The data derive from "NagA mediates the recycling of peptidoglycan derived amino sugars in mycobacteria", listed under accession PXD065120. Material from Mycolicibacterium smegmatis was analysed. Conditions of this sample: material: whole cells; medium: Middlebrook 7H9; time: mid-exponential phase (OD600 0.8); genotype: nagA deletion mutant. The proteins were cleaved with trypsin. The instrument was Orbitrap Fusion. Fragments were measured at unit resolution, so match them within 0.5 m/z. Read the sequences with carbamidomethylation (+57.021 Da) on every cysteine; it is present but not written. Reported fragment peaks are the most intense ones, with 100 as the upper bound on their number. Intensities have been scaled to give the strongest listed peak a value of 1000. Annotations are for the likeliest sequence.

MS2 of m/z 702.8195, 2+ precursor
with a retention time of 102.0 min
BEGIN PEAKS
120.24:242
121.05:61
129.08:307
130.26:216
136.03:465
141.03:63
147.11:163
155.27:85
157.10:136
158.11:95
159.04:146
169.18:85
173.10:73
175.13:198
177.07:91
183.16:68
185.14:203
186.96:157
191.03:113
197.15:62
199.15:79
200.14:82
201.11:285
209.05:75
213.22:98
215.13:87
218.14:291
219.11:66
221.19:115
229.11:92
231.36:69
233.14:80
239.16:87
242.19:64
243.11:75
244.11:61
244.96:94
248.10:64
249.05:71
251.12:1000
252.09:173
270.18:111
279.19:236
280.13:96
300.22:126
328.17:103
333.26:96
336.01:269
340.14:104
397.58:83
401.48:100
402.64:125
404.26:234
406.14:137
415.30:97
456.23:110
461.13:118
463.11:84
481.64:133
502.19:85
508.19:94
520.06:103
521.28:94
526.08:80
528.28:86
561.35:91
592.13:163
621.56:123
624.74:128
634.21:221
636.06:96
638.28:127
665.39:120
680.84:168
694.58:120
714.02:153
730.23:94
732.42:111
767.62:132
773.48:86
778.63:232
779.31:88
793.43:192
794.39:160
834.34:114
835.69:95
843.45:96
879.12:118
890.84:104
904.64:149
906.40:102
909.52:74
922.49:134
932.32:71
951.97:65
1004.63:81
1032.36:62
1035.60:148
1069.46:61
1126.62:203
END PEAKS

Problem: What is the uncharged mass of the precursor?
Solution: It comes to 1403.624 Da, via (m/z − 1.00728) × 2.

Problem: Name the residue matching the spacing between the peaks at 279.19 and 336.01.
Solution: A difference of 56.82 is observed; it matches glycine (G), residue mass 57.02.

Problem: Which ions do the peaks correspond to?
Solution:
mz,ion
120.24,immonium F
129.08,y1-18
136.03,immonium Y
147.11,y1
200.14,y2-18
201.11,y2-17
218.14,y2
251.12,a2
279.19,b2
333.26,y3
336.01,b3
404.26,y4
793.43,y7
922.49,y8
1069.46,y9
1126.62,y10

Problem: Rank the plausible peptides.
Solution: DYGFEEFLADAK [almost certain, 99%]

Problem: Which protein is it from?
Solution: SAM-dependent methyltransferase (MSMEG_3430, A0QXU6), residues 158 to 169.

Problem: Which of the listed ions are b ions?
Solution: b2 and b3.

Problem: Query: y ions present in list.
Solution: y1, y2, y3, y4, y7, y8, y9 and y10.

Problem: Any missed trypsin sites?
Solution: Zero.